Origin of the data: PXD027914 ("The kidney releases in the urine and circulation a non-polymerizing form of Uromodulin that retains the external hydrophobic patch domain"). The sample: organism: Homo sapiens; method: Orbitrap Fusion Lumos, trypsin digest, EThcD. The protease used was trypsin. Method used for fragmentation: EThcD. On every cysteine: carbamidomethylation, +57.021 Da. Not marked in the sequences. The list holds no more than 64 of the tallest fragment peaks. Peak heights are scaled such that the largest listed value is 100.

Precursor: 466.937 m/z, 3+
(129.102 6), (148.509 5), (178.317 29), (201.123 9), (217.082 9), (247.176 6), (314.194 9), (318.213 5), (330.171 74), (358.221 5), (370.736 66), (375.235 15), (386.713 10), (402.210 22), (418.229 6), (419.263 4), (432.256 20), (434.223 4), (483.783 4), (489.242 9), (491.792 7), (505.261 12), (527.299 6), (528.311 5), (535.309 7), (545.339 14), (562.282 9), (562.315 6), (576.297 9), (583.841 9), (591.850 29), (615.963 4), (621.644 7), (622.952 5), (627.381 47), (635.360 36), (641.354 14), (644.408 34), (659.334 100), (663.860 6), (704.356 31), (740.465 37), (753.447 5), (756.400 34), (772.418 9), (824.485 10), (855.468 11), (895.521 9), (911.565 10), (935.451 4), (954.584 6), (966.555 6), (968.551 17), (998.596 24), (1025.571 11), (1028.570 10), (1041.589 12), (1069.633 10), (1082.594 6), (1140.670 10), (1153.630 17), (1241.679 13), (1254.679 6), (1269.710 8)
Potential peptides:
- KTAGGIVLPGSAAEK, 99%
Modifications: none | Theoretical neutral mass: 1397.7878 Da | Share of listed intensity explained: 74% | Cleavages seen: 14 of 14 | Measured neutral mass: 1397.789 Da | Order not shown by the fragments: none
What each peak is: 659.334 (y7+); 330.171 (y7++); 370.736 (b8++); 627.381 (b7+); 740.465 (b8+); 635.360 (c14++); 756.400 (z8+); 644.408 (c7+); 998.596 (c11+); 402.210 (z4+); 432.256 (c5+); 968.551 (z10+); 1153.630 (z13+); 375.235 (c4+); 545.339 (c6+); 505.261 (y5+); 1041.589 (y11+); 1025.571 (z11+); 855.468 (z9+); 911.565 (c10+); 1140.670 (c13+); 1069.633 (c12+); 386.713 (y8++); 489.242 (z5+); 562.282 (y6+); 772.418 (y8+); 314.194 (b7++); 1269.710 (c14+); 418.229 (y4+); 1254.679 (z14+); 966.555 (y10-H2O+); 247.176 (c2+); 129.102 (y1-H2O+); 1082.594 (z12+); 318.213 (c3+); 528.311 (b6+); 419.263 (b9++); 483.783 (y10-H2O++)